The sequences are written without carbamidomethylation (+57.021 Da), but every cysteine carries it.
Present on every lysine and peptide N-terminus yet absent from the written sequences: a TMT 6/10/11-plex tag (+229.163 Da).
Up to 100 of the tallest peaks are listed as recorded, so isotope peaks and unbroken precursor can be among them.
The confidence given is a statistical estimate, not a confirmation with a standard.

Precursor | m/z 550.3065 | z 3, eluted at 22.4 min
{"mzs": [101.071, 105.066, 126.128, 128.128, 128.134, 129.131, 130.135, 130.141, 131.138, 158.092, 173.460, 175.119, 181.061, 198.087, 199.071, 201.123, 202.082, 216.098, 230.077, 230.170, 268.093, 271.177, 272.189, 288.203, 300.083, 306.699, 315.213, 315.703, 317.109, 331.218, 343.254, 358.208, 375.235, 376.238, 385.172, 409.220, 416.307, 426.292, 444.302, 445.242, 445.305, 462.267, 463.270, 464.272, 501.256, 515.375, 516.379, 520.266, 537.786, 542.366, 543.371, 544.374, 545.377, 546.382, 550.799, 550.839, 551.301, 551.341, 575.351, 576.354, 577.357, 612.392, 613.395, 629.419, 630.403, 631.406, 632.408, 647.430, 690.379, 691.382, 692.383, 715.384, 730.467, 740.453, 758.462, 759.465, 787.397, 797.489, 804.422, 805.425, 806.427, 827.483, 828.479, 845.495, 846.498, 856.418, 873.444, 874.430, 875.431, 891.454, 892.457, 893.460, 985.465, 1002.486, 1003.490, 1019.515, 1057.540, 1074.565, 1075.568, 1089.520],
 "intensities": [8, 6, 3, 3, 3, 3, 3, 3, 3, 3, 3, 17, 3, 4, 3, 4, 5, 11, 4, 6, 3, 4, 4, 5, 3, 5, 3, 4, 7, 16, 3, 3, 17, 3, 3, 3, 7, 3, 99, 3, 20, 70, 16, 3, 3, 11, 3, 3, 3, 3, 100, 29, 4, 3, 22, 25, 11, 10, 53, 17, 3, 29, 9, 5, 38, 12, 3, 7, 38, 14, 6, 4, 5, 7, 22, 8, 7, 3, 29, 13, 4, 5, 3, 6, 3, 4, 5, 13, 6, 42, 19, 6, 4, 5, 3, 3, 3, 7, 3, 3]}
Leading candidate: TLVSQSNDLSSLR
ID confidence: secure
Chemical formula: C66[13C]4H122N19[15N]O25
Calculated monoisotopic mass: 1647.8995 Da
Precursor mass error: -1.1 ppm
Neutral mass: 1647.898 Da
Stretches of unproven order: none
Interpreted peaks:
b3+: 543.371
b2+: 444.302
y4+: 462.267
y5+: 575.351
y8+: 891.454
b4+: 630.403
y6+: 690.379
b3+ M+1: 544.374
y7+: 804.422
b4-H2O+: 612.392
b5+: 758.462
b2+ M+1: 445.305
y8+ M+1: 892.457
y1+: 175.119
y5+ M+1: 576.354
y3+: 375.235
b1+: 331.218
y4+ M+1: 463.270
y6+ M+1: 691.382
y7+ M+1: 805.425
y8-NH3+: 874.430
b4+ M+1: 631.406
a3+: 515.375
int(SQ): 216.098
b4-H2O+ M+1: 613.395
immonium Q: 101.071
b5+ M+1: 759.465
int(SND): 317.109
y7-NH3+: 787.397
a2+: 416.307
b8+: 1074.565
b5-H2O+: 740.453
tag ion: 230.170
y8-NH3+ M+1: 875.431
y6+ M+2: 692.383
y8+ M+2: 893.460
b6+: 845.495
y9-NH3+: 1002.486
b6-H2O+: 827.483
int(SN): 202.082
y8-H2O+: 873.444
a5+: 730.467
y2+: 288.203
b3+ M+2: 545.377
y2-NH3+: 271.177
int(LS): 201.123
int(SQ-H2O): 198.087
int(ND): 230.077
y7+ M+2: 806.427
b8+ M+1: 1075.568
reporter: 128.134
b3+ M+3: 546.382
y3+ M+1: 376.238
b8-NH3+: 1057.540
y10-NH3+: 1089.520
y9-NH3+ M+1: 1003.490
y1-NH3+: 158.092
b2-H2O+: 426.292
reporter: 130.135
y9-H2O++: 501.256
a3+ M+1: 516.379
reporter: 130.141
y3-NH3+: 358.208
reporter: 129.131
y5+ M+2: 577.357
reporter: 128.128
reporter: 131.138
y9+: 1019.515
b6+ M+1: 846.498
y4-NH3+: 445.242
y4+ M+2: 464.272
b4+ M+2: 632.408
reporter: 126.128

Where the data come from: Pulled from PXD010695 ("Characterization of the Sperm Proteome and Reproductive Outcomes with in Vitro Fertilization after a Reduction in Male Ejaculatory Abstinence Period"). The sample is from Homo sapiens. Sample conditions: material: sperm from semen; clinical group: normal. The digest was prepared with trypsin. The instrument was Orbitrap Fusion, and the fragmentation method was HCD.